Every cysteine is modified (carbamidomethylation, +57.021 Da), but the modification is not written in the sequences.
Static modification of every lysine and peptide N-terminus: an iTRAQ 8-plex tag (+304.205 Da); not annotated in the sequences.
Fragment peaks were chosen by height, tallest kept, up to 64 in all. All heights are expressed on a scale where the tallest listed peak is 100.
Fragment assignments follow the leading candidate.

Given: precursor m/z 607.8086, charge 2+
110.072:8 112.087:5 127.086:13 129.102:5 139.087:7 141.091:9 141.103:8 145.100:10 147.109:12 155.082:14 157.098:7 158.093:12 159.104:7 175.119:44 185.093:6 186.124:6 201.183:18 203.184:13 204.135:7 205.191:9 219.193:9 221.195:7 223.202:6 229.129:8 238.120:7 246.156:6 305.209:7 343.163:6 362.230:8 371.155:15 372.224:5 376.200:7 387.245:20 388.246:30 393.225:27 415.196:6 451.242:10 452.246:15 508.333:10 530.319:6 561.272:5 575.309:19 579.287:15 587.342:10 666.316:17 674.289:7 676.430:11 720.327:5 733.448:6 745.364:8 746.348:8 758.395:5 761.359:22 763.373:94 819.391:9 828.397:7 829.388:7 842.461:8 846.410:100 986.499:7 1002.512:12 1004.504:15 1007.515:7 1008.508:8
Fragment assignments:
175.119  y1+ +R
246.156  y2+ +A
393.225  y3+ +F
579.287  y5+ +GE
666.316  y6+ +S
763.373  y7+ +P
452.246  b1+ +M(+15.99)
158.093  y1-NH3+
229.129  y2-NH3+
376.200  y3-NH3+
561.272  y5-H2O+
745.364  y7-H2O+
746.348  y7-NH3+
758.395  b5-CH4SO+
371.155  internal-PSGE
112.087  R-NH3 immonium
305.209  tag ion
Rank 1: M(+15.99)PSGEFAR
Conf.: 99%
Other contenders: none found
Calculated mass: 1213.6068 Da
Error: -3.4 ppm
Share of listed intensity explained: 35%
Bonds covered: 6 of 7
From protein: DNA sliding clamp PCNA (PCNA, A0A8C2NPC1)
Position in protein: 186-193
Protein's organism: Capra hircus
Order not fixed by the main ion series: G4-E5

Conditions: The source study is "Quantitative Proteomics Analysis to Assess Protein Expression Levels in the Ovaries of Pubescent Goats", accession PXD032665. The sample derives from Capra hircus. Conditions of this sample: strain: Anhui white goat; material: ovary; itraq mix: prepubertal and pubertal ovaries. The digest was prepared with trypsin. Recorded on Q Exactive HF.